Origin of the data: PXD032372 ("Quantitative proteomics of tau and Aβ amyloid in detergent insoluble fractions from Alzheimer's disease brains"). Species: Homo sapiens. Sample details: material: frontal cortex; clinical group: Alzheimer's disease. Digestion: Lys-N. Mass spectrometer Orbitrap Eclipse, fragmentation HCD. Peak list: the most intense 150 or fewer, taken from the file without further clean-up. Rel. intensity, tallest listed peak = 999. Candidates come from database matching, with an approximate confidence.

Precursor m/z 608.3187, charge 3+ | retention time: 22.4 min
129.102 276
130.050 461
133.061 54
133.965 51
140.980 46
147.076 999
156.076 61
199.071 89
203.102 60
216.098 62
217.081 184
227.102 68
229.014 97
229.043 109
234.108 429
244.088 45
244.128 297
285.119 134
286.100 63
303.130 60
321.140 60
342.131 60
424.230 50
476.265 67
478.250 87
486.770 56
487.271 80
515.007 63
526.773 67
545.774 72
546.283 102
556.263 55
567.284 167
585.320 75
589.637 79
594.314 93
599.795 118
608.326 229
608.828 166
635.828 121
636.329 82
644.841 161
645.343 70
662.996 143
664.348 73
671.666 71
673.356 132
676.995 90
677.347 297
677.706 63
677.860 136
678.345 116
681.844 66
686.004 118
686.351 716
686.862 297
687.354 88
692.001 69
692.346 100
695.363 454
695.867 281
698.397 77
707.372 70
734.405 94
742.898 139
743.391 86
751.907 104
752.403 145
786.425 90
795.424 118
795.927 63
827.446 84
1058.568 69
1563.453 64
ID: KKTEKSNIEETTISSQ [high]
Formula: C75H131N21O31; Theoretical neutral mass: 1821.9320 Da; Mass error: +1.3 ppm; Bonds covered: 7 of 15; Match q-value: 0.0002; Source protein: Alpha-internexin (INA, Q16352); Position in protein: 482-497; Organism: Homo sapiens; Observed mass: 1821.934 Da
Peak annotations: 147.076 [y1], 686.351 [b12-H2O++], 130.050 [y1-NH3], 695.363 [b12++], 234.108 [y2], 695.867 [b12++ M+1], 129.102 [b2++], 217.081 [y2-NH3], 644.841 [b11++], 752.403 [b13++ M+1], 742.898 [b13-H2O++], 635.828 [b11-H2O++], 795.424 [b14++], 751.907 [b13++], 594.314 [b10++], 786.425 [b14-H2O++], 636.329 [b11-H2O++ M+1], 645.343 [b11++ M+1], 795.927 [b14++ M+1], 216.098 [y2-H2O], 321.140 [y3], 203.102 [int(TT)], 303.130 [y3-H2O]